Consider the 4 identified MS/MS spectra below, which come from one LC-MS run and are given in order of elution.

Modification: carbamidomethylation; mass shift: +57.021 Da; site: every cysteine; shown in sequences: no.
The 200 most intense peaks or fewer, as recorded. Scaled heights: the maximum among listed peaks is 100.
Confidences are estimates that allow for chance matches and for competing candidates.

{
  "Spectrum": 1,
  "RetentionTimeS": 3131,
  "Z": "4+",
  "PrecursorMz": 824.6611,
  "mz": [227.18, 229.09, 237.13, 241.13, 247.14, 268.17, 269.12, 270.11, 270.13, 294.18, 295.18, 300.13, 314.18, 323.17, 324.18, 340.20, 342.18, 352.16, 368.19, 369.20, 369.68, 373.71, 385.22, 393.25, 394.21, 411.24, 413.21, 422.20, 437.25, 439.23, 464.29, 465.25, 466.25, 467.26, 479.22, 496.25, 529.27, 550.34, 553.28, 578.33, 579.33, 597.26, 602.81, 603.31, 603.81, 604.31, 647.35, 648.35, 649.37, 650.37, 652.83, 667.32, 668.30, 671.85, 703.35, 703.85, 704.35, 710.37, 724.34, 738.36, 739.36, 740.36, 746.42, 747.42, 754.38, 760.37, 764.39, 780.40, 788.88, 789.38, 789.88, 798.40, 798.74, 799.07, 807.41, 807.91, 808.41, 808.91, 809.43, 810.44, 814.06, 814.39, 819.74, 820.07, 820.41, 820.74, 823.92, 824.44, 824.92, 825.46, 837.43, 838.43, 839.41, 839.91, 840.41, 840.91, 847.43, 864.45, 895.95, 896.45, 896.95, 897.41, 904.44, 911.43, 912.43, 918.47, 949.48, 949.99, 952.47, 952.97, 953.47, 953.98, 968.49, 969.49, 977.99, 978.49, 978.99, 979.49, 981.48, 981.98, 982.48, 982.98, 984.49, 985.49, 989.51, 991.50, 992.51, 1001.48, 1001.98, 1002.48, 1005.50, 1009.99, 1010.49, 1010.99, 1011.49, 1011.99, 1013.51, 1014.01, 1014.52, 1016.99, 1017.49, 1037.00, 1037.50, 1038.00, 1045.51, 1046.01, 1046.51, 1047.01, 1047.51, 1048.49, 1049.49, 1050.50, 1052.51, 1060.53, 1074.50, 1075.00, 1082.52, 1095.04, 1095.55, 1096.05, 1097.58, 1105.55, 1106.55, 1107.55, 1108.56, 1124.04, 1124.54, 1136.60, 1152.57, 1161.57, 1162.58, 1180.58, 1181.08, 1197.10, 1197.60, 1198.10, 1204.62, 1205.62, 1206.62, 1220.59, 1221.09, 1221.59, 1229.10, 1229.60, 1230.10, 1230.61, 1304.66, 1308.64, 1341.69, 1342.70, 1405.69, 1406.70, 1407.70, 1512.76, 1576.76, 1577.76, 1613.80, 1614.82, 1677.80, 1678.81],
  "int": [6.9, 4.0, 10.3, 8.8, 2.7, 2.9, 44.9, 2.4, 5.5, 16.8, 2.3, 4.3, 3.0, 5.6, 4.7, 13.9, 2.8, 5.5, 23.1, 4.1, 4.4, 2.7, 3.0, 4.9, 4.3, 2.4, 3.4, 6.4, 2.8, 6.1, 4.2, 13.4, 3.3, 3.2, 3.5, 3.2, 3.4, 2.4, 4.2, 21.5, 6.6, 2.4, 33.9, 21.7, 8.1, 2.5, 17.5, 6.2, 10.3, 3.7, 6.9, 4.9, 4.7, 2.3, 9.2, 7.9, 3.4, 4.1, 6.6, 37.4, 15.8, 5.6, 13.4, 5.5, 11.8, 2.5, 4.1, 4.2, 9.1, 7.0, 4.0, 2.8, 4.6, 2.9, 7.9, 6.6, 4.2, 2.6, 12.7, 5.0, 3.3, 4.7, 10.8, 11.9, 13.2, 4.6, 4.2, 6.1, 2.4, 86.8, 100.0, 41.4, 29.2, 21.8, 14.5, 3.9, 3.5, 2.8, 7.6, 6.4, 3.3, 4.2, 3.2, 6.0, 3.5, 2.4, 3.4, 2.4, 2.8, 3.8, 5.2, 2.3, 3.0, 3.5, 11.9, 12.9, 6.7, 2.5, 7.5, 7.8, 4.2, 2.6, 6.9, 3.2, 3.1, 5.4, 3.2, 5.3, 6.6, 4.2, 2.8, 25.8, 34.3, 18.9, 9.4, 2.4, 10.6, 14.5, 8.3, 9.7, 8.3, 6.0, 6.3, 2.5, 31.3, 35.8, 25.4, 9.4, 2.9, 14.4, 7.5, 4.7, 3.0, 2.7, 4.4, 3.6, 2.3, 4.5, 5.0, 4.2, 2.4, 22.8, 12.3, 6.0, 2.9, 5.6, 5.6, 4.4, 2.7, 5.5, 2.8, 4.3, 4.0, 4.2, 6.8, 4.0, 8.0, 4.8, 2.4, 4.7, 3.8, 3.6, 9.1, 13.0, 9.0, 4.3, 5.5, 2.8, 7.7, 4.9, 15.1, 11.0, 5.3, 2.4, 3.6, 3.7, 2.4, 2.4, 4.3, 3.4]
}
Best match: HVDILCVPGNVAGGNITGNPFLHM[+15.9949]DGQAVFK at M+2
P(correct): 99%
Formula: C145H225N41O43S2
Intensity explained: 78%
Bond coverage: 27 of 30
Ion assignments:
837.43	b7
269.12	int PGN
838.43	b7+i
738.36	b6
1046.01	y20^2+i
1010.49	y19^2+i
602.81	b11^2
1045.51	y20^2
839.41	y15^2
1009.99	y19^2
1046.51	y20^2+2i
368.19	int VPGN
1105.55	b10
839.91	y15^2+i
603.31	b11^2+i
578.33	b5
1010.99	y19^2+2i
294.18	y2
739.36	b6+i
1405.69	y12
1014.01	y20-64^2+i
840.41	y15^2+2i
1048.49	y9
465.25	b4
820.41	y24^3+2i
1229.60	y24^2+i
978.49	y19-64^2+i
809.43	a7
1106.55	b10+i
977.99	y19-64^2
820.07	y24^3+i
1406.70	y12+i
819.74	y24^3
1013.51	y20-64^2
649.37	y6
237.13	b2
1047.01	y20^2+3i
1011.49	y19^2+3i
703.35	y12^2
788.88	y14^2
1229.10	y24^2
1230.10	y24^2+2i
1014.52	y20-64^2+2i
603.81	b11^2+2i
1204.62	b11
703.85	y12^2+i
807.41	y15-64^2
981.98	y18^2+i
1341.69	y12-64
895.95	y16^2
981.48	y18^2
1049.49	y9+i
789.38	y14^2+i
984.49	b20-18^2
227.18	int IL
1197.60	y24-64^2+i
978.99	y19-64^2+2i
807.91	y15-64^2+i
579.33	b5+i
1001.98	y19-17^2+i
896.45	y16^2+i
1037.50	y20-17^2+i
439.23	int PGNVA
911.43	y8
1107.55	b10+2i
1037.00	y20-17^2
740.36	b6+2i
352.16	b3
1161.57	y10
270.13	int PGN+i
991.50	b9
1407.70	y12+2i
1001.48	y19-17^2
953.47	y17^2+i
810.44	a7+i
1095.55	y21^2+i
1342.70	y12-64+i
393.25	y3
1205.62	b11+i
1050.50	y9+2i
1220.59	y24-17^2
820.74	y24^3+3i
1095.04	y21^2
369.68	b6^2
1677.80	y15
1230.61	y24^2+3i
300.13	int AGGN
1180.58	y23^2
1002.48	y19-17^2+2i
1096.05	y21^2+2i
1197.10	y24-64^2
808.41	y15-64^2+2i
982.48	y18^2+2i
464.29	y4
553.28	b10^2
369.20	int VPGN+i
710.37	a6
764.39	y7
1198.10	y24-64^2+2i
789.88	y14^2+2i
229.09	int GGN
1181.08	y23^2+i
840.91	y15^2+3i
1221.09	y24-17^2+i
952.97	y17^2
1577.76	y14+i
650.37	y6+i
1221.59	y24-17^2+2i
1576.76	y14
847.43	y8-64
912.43	y8+i
1678.81	y15+i
704.35	y12^2+2i
949.48	y18-64^2
466.25	b4+i
896.95	y16^2+2i
992.51	b9+i
496.25	b9^2
1108.56	b10+3i
1308.64	y11
437.25	a4
1162.58	y10+i
342.18	int GNVA
247.14	int VF
982.98	y18^2+3i
808.91	y15-64^2+3i
1038.00	y20-17^2+2i
604.31	b11^2+3i
979.49	y19-64^2+3i
760.37	y13^2
1097.58	y10-64
550.34	a5
1512.76	y14-64
1614.82	y15-64+i
1613.80	y15-64
1206.62	b11+2i
949.99	y18-64^2+i
295.18	y2+i
953.98	y17^2+2i

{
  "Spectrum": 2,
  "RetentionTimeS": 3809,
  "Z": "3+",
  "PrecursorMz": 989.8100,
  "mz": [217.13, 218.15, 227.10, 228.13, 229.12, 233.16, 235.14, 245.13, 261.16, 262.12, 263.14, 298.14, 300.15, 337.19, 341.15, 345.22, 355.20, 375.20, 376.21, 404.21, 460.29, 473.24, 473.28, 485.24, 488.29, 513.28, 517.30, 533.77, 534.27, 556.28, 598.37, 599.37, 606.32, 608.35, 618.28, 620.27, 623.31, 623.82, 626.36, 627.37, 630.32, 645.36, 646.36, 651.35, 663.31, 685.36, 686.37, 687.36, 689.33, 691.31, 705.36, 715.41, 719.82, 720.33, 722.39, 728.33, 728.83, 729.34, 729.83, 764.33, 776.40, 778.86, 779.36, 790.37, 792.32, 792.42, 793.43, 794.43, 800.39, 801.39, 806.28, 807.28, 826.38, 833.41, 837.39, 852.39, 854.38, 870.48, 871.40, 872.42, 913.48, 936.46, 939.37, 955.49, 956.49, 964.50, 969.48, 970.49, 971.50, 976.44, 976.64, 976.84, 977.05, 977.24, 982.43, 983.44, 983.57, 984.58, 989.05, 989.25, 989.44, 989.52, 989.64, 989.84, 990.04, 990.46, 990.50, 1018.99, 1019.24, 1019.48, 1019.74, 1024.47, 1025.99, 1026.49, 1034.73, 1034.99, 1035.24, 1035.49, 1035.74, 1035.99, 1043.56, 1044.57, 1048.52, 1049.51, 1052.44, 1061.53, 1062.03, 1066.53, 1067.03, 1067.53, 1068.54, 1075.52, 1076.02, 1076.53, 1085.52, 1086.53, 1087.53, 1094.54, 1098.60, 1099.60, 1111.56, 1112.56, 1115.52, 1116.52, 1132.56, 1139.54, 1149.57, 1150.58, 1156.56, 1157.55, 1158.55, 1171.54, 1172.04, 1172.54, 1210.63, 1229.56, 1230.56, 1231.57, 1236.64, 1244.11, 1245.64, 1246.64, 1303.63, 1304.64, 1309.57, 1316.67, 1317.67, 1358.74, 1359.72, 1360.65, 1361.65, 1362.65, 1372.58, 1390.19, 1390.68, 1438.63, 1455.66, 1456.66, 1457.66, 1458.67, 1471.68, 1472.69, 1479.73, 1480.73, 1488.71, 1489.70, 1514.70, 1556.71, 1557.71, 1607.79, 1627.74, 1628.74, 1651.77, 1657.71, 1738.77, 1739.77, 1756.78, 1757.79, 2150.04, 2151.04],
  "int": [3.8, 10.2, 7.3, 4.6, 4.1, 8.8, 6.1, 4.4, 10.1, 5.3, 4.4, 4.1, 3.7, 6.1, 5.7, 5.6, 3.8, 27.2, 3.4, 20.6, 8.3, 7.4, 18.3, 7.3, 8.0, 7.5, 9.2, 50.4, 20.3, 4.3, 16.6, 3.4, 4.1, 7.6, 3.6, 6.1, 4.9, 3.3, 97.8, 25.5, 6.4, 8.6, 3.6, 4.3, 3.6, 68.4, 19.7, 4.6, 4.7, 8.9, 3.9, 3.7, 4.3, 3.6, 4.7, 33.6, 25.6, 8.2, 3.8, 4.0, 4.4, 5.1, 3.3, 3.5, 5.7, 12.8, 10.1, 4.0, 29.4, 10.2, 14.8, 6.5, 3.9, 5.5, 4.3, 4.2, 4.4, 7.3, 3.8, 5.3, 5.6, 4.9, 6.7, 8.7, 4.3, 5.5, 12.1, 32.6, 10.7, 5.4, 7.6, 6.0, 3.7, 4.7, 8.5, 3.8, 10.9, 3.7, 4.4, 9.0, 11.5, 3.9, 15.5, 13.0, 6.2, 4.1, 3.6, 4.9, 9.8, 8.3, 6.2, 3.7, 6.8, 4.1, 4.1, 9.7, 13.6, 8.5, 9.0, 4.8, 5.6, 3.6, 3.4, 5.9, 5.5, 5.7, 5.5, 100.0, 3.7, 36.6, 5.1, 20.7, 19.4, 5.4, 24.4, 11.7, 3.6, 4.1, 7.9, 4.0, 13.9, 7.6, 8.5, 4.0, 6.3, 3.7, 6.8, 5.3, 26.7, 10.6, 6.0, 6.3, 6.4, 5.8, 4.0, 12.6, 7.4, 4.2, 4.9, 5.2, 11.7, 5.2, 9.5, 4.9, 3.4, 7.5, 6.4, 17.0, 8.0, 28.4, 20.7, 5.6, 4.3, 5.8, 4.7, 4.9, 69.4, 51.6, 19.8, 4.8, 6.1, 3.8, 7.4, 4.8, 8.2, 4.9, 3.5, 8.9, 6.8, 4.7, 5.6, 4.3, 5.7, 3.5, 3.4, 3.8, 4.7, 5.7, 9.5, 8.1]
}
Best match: LFNIYAAGNFVEATPENCYFQIGEAK at M+1
P(correct): 99%
Formula: C136H196N32O41S
Intensity explained: 27%
Bond coverage: 19 of 25
Ion assignments:
1455.66	y12
1456.66	y12+i
728.33	y12^2
375.20	b3
728.83	y12^2+i
404.21	y4
1457.66	y12+2i
1111.56	b10
792.42	y7
1229.56	y10
218.15	y2
793.43	y7+i
261.16	b2
517.30	y5
1556.71	y13
233.16	a2
955.49	y8
645.36	y6
1115.52	y9
460.29	a4
729.34	y12^2+2i
488.29	b4
1112.56	b10+i
1230.56	y10+i
1557.71	y13+i
341.15	int PEN
1757.79	y15+i
1627.74	y14
833.41	b8-17
964.50	b9
778.86	y13^2
1438.63	y12-17
1458.67	y12+3i
1756.78	y15
722.39	b6
776.40	b7-17
1628.74	y14+i
956.49	y8+i
651.35	b5
719.82	y12-17^2
1231.57	y10+2i
1094.54	b10-17
794.43	y7+2i
1116.52	y9+i
1210.63	b11
705.36	b6-17
1739.77	y15-18+i
729.83	y12^2+3i
300.15	int VEA
720.33	y12-17^2+i
646.36	y6+i
376.21	b3+i
1738.77	y15-18
779.36	y13^2+i
Probable second peptide in the scan: ERNLIPFLDM[+15.9949]AYQGFADGIDPDGAAVR, 3+, precursor 989.82. Ions: y3 345.22, y5 473.28, b4 513.28, b5 626.36, y7 685.36, y8 800.39, b7 870.48, y9 913.48, y10 970.49, b8 983.57, y11 1085.52, b9 1098.60, y12 1156.56, y13 1303.63, b11 1316.67, y14 1360.65, b12 1479.73, y15 1488.71, b13 1607.79, y16 1651.77

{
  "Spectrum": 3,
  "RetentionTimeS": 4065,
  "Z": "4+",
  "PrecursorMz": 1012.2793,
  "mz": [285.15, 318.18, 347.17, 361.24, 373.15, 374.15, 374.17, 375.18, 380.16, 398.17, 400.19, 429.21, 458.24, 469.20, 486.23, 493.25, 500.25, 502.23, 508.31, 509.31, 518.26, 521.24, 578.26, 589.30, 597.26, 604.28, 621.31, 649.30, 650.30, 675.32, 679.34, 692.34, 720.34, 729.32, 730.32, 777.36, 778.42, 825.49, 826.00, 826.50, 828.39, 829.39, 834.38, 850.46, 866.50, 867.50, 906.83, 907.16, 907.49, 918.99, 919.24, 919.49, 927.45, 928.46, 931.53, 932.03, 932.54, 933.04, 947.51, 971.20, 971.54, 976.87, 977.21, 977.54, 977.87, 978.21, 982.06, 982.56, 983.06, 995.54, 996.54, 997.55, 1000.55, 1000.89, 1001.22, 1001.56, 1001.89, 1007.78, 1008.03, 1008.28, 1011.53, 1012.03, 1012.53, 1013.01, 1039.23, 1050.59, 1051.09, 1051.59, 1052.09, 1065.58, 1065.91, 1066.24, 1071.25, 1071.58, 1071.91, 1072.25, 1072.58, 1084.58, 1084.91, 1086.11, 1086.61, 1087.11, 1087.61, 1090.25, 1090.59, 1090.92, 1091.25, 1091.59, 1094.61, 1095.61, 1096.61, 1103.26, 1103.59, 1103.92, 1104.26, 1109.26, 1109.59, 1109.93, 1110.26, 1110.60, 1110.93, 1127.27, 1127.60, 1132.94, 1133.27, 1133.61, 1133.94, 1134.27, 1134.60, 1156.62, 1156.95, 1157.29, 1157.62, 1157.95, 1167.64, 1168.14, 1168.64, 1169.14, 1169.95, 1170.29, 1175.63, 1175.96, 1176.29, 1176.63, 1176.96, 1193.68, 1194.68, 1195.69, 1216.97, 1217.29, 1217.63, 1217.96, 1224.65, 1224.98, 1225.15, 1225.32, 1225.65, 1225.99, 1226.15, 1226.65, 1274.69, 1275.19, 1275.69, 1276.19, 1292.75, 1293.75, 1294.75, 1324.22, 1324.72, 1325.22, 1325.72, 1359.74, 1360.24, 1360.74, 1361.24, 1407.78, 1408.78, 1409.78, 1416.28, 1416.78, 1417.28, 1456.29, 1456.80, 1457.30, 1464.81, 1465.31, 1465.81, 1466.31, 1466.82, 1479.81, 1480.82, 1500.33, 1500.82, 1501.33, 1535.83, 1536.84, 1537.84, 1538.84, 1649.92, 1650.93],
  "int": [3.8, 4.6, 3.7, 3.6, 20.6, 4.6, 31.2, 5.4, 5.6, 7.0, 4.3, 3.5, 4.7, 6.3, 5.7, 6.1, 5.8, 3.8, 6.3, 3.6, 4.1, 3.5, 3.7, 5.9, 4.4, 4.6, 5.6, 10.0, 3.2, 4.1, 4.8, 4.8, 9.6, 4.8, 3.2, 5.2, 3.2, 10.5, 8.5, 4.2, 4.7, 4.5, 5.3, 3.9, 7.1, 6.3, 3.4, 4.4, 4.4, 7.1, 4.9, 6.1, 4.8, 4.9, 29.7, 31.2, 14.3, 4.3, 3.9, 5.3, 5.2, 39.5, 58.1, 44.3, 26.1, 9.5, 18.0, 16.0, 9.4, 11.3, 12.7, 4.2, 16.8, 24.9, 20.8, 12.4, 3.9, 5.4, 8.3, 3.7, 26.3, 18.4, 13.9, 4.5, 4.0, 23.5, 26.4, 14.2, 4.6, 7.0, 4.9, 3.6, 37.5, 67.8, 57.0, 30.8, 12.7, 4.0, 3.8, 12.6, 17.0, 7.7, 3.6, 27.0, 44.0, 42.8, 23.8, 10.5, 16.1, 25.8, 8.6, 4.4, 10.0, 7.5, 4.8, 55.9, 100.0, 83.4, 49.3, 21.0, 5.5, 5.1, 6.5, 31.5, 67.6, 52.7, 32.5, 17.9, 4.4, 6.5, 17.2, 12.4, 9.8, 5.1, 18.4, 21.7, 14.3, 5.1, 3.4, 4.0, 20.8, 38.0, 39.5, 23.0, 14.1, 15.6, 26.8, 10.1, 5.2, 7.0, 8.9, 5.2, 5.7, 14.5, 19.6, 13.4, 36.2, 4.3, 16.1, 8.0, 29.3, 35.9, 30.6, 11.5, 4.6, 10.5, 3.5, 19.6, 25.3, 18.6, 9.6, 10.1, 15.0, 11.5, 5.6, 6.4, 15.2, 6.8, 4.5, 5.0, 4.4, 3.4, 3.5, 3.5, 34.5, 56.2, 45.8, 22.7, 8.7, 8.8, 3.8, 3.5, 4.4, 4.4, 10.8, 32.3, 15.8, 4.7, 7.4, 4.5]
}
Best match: MELFGAAGGPDAPLAVVDYAHTPDALAQTLAALRPVAQAR at M+1
P(correct): 99%
Formula: C180H286N50O54S
Intensity explained: 74%
Bond coverage: 20 of 39
Ion assignments:
1109.59	y33^3+i
1109.93	y33^3+2i
1071.58	y31^3+i
1133.27	y34^3+i
977.21	y28^3+i
1071.91	y31^3+2i
1465.31	y28^2+i
1109.26	y33^3
1133.61	y34^3+2i
1110.26	y33^3+3i
1465.81	y28^2+2i
977.54	y28^3+2i
1090.59	y32^3+i
1090.92	y32^3+2i
1176.29	y36^3+2i
976.87	y28^3
1175.96	y36^3+i
1071.25	y31^3
1225.65	y23^2+i
1275.19	y24^2+i
1464.81	y28^2
1133.94	y34^3+3i
1132.94	y34^3
374.17	b3
932.03	y18^2+i
1072.25	y31^3+3i
1275.69	y24^2+2i
931.53	y18^2
1274.69	y24^2
1090.25	y32^3
1051.09	y20^2+i
977.87	y28^3+3i
1324.72	y25^2+i
1000.89	y29^3+i
1091.25	y32^3+3i
1050.59	y20^2
1176.63	y36^3+3i
1466.31	y28^2+3i
1168.14	y22^2+i
1175.63	y36^3
1001.22	y29^3+2i
1225.15	y23^2
1324.22	y25^2
1325.22	y25^2+2i
1012.03	prec^4
1167.64	y22^2
982.06	y19^2
1156.95	y35^3+i
1086.61	y21^2+i
1000.55	y29^3
1226.15	y23^2+2i
982.56	y19^2+i
1360.24	y26^2+i
1168.64	y22^2+2i
932.54	y18^2+2i
1051.59	y20^2+2i
1086.11	y21^2
1157.29	y35^3+2i
1001.56	y29^3+3i
1360.74	y26^2+2i
1276.19	y24^2+3i
825.49	y16^2
1359.74	y26^2
649.30	b6
1157.62	y35^3+3i
720.34	b7
1325.72	y25^2+3i
983.06	y19^2+2i
826.00	y16^2+i
1008.03	prec-17^4+i
1226.65	y23^2+3i
1087.11	y21^2+2i
1156.62	y35^3
1407.78	y27-17^2
493.25	a4
621.31	a6
1361.24	y26^2+3i
375.18	b3+i
1007.78	prec-17^4
834.38	b9
777.36	b8
1169.14	y22^2+3i
1416.78	y27^2+i
692.34	a7
1052.09	y20^2+3i
318.18	int LFG
1416.28	y27^2
1501.33	y29^2+2i
1417.28	y27^2+2i
907.16	y26^3+i
907.49	y26^3+2i
1500.82	y29^2+i
933.04	y18^2+3i
826.50	y16^2+2i
1008.28	prec-17^4+2i
578.26	b5
347.17	int FGAA
1087.61	y21^2+3i
1500.33	y29^2
1457.30	y28-17^2+2i
521.24	b4
1456.80	y28-17^2+i
906.83	y26^3
1456.29	y28-17^2
650.30	b6+i

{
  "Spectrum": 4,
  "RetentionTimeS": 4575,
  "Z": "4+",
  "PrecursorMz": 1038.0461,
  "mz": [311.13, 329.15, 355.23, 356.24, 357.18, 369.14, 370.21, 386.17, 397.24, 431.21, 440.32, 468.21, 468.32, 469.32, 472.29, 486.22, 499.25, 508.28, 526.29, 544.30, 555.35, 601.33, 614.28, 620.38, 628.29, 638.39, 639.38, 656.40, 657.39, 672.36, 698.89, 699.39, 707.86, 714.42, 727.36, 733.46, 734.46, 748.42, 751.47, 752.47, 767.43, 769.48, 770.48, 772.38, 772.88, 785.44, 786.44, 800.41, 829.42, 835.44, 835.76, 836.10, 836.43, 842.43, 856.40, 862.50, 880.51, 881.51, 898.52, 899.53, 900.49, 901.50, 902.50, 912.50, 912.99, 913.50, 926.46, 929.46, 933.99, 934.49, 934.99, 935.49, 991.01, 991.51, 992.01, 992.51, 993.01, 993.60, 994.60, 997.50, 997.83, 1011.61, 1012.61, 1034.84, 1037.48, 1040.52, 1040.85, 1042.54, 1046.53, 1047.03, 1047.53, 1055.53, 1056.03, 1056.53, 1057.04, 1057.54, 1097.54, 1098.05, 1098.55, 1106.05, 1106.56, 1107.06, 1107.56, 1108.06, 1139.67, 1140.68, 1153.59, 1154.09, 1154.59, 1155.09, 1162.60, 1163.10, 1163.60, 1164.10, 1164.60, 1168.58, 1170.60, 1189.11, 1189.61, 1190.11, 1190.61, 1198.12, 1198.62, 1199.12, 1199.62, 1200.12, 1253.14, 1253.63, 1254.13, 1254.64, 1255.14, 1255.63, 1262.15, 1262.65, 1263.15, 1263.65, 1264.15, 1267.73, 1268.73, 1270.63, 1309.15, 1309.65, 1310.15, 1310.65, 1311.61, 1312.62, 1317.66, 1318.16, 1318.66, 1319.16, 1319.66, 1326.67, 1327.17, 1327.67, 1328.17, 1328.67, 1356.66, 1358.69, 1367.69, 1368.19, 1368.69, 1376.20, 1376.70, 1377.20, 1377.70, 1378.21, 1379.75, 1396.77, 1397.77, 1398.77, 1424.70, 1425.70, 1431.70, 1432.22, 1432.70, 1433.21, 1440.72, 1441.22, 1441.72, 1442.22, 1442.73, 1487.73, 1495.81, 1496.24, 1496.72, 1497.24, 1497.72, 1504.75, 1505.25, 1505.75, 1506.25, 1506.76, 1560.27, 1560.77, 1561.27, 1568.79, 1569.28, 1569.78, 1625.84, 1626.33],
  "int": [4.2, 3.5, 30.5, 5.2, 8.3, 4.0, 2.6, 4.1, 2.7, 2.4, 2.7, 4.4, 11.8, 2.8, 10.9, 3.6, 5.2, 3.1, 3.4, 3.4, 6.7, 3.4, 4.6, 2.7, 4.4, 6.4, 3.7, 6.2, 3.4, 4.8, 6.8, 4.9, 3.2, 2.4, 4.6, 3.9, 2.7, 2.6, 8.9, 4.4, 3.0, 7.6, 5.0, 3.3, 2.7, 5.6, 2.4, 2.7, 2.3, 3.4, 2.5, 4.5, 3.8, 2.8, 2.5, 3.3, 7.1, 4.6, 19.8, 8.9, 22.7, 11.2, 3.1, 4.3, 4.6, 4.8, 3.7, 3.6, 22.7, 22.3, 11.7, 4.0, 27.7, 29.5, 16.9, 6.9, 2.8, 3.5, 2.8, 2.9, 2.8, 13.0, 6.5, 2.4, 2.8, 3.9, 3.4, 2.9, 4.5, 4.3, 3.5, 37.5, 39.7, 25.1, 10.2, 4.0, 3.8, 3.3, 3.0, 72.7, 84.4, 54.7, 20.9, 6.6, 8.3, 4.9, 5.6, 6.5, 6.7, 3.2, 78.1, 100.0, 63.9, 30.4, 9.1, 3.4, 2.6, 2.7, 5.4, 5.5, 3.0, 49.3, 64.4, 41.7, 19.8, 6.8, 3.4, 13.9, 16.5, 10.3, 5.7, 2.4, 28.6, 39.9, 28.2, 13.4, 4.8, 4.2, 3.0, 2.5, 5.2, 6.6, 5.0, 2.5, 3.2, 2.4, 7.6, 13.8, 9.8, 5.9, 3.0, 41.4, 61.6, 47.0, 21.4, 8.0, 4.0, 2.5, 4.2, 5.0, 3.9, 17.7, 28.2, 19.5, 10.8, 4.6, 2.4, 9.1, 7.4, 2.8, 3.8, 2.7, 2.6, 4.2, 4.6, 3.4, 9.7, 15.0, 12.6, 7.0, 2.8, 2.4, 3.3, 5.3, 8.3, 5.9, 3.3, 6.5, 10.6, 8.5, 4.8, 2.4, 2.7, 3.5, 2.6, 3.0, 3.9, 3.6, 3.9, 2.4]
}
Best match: LLQLSTLELQQEVEQALTENPLLERENDWIESPLR at M+2
P(correct): 99%
Formula: C182H296N48O62
Intensity explained: 87%
Bond coverage: 24 of 34
Ion assignments:
1163.10	y19^2+i
1106.56	y18^2+i
1162.60	y19^2
1106.05	y18^2
1198.62	y20^2+i
1163.60	y19^2+2i
1327.17	y22^2+i
1107.06	y18^2+2i
1198.12	y20^2
1327.67	y22^2+2i
1199.12	y20^2+2i
1326.67	y22^2
1262.65	y21^2+i
1056.03	y17^2+i
1055.53	y17^2
355.23	b3
1164.10	y19^2+3i
991.51	y16^2+i
1262.15	y21^2
1263.15	y21^2+2i
1376.70	y23^2+i
991.01	y16^2
1056.53	y17^2+2i
933.99	y15^2
900.49	y7
934.49	y15^2+i
1328.17	y22^2+3i
1107.56	y18^2+3i
898.52	b8
1199.62	y20^2+3i
1377.20	y23^2+2i
1376.20	y23^2
992.01	y16^2+2i
1254.13	y21-17^2+i
1441.22	y24^2+i
1253.63	y21-17^2
1318.16	y22-17^2
1263.65	y21^2+3i
1011.61	b9
1441.72	y24^2+2i
468.32	b4
934.99	y15^2+2i
901.50	y7+i
472.29	y4
1377.70	y23^2+3i
1505.25	y25^2+i
1254.64	y21-17^2+2i
1057.04	y17^2+3i
1318.66	y22-17^2+i
1440.72	y24^2
1396.77	b12
899.53	b8+i
751.47	b7-18
1505.75	y25^2+2i
357.18	int QEV
1139.67	b10
1317.66	y22-18^2
769.48	b7
1397.77	b12+i
880.51	b8-18
1442.22	y24^2+3i
992.51	y16^2+3i
555.35	b5
1154.59	y19-18^2+2i
1154.09	y19-18^2+i
1012.61	b9+i
1504.75	y25^2
638.39	b6-18
656.40	b6
1319.16	y22-17^2+2i
1255.14	y21-17^2+3i
1153.59	y19-18^2
1190.11	y20-17^2+i
1189.61	y20-17^2
1496.24	y25-17^2
499.25	int ELQQ
356.24	b3+i
770.48	b7+i
1368.19	y23-17^2+i
1140.68	b10+i
1506.25	y25^2+3i
881.51	b8-18+i
1046.53	y17-18^2
752.47	b7-18+i
1047.03	y17-18^2+i
311.13	int EQA-18
1367.69	y23-17^2
1267.73	b11
386.17	int QQE
935.49	y15^2+3i
1569.28	y26^2+i
1368.69	y23-17^2+2i
1097.54	y18-17^2
639.38	b6-17
1569.78	y26^2+2i
486.22	int QEVE
993.60	b9-18
1560.77	y26-17^2+i
329.15	int EQA
1047.53	y17-18^2+2i
1253.14	y21-18^2
601.33	y5
772.38	y12^2
1098.05	y18-17^2+i
707.86	y11^2
1155.09	y19-18^2+3i
902.50	y7+2i
1319.66	y22-17^2+3i
1098.55	y18-17^2+2i
1568.79	y26^2
1190.61	y20-17^2+2i
1268.73	b11+i
997.50	y8-18
1398.77	b12+2i
994.60	b9-18+i
469.32	b4+i
1560.27	y26-17^2
1189.11	y20-18^2
440.32	a4
772.88	y12^2+i
1561.27	y26-17^2+2i
370.21	int LQQ
714.42	y6
431.21	int STLE
1379.75	b12-17

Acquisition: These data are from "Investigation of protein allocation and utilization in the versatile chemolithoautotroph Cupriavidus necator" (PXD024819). The specimen is from Cupriavidus necator H16. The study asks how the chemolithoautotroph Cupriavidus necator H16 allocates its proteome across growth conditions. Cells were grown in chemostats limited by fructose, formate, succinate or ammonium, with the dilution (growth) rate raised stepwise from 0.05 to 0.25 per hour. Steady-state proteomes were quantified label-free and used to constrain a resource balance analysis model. Recorded for this sample: strain: H16 (DSM 428); genome: GCA_000009285.2; material: whole cells; setting: chemostat steady state; medium: minimal medium, ammonium limitation (fructose carbon source); dilution rate: 0.20 per hour. enzyme=trypsin. For these measurements the instrument was Q Exactive HF and fragmentation was done by HCD.